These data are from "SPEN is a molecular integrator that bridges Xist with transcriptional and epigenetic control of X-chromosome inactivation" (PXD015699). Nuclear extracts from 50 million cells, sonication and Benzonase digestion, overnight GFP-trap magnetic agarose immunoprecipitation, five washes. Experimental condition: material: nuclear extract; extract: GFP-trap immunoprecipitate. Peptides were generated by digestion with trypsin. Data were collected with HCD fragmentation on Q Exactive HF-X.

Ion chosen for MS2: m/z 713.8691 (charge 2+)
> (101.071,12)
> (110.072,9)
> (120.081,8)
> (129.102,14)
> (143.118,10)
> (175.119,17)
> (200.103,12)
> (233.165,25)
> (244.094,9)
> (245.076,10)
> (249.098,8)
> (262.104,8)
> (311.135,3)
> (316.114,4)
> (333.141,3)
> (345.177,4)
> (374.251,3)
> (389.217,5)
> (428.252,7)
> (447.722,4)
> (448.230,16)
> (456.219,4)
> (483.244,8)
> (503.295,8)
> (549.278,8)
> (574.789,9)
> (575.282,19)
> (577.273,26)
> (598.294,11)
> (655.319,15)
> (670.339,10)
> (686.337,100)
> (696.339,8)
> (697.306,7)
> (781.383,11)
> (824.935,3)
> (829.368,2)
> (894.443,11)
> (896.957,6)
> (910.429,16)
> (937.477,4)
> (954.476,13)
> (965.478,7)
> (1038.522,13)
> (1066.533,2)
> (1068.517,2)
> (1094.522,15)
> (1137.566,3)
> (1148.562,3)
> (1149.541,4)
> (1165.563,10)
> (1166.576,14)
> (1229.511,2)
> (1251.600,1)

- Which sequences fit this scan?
  FIQKEYDEKAR, probability 0.99

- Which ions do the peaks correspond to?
  a2 (233.165); y9-NH3²⁺ (575.282); y1 (175.119); y7 (910.429); y9 (1166.576); y8 (1038.522); immonium Q (101.071); y6 (781.383); y9-H2O²⁺ (574.789); immonium F (120.081); y4 (503.295); b3 (389.217); y3 (374.251); y9-H2O (1148.562)